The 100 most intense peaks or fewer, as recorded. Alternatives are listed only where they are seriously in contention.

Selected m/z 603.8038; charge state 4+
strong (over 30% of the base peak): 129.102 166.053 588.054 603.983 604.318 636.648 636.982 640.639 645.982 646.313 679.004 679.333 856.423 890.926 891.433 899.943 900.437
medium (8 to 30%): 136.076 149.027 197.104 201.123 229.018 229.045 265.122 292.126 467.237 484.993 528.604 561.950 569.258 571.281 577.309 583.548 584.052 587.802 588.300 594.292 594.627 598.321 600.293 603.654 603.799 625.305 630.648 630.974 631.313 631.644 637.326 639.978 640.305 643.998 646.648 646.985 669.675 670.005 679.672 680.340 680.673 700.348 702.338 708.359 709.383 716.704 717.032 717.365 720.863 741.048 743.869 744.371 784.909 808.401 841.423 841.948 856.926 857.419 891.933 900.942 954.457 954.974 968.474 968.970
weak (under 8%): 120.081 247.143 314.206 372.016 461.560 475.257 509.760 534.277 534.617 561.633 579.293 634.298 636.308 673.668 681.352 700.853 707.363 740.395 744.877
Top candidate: KYQLSIHEREDSPQSHVLVM[Oxidation], probability 90%
Modified residues: oxidation on M20
Chemical formula: C104H166N30O34S
Monoisotopic mass: 2411.1903 Da
Error: -1.8 ppm
Matched intensity: 49%
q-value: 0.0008
Organism: Homo sapiens
Measured neutral mass: 2411.186 Da
Order not fixed by the main ion series: K1-D11
Interpreted peaks:
* 136.076 = imm Y
* 166.053 = y1
* 201.123 = y2-CH4SO
* 265.122 = y2
* 314.206 = y3-CH4SO
* 467.237 = b11 3+
* 528.604 = b13 3+
* 571.281 = b14 3+
* 587.802 = prec-CH4SO 4+
* 588.054 = prec-CH4SO 4+ isotope
* 588.300 = prec-CH4SO 4+ 2nd isotope
* 600.293 = b15 3+
* 645.982 = b16 3+
* 646.313 = b16 3+ isotope
* 646.648 = b16 3+ 2nd isotope
* 646.985 = b16 3+ 3rd isotope
* 679.004 = b17 3+
* 679.333 = b17 3+ isotope
* 679.672 = b17 3+ 2nd isotope
* 700.348 = b11 2+
* 700.853 = b11 2+ isotope
* 716.704 = b18 3+
* 717.032 = b18 3+ isotope
* 717.365 = b18 3+ 2nd isotope
* 743.869 = b12 2+
* 744.371 = b12 2+ isotope
* 744.877 = b12 2+ 2nd isotope
* 856.423 = b14 2+
* 856.926 = b14 2+ isotope
* 890.926 = b15-H2O 2+
* 891.433 = b15-H2O 2+ isotope
* 891.933 = b15-H2O 2+ 2nd isotope
* 899.943 = b15 2+
* 900.437 = b15 2+ isotope
* 900.942 = b15 2+ 2nd isotope
* 968.474 = b16 2+
* 968.970 = b16 2+ isotope

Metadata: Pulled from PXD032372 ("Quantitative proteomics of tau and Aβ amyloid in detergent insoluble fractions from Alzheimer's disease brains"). The sample was obtained from Homo sapiens. Conditions of this sample: material: frontal cortex; clinical group: Alzheimer's disease. Digestion was done with Lys-N. The fragmentation method was HCD, and the measurements were made on Orbitrap Eclipse.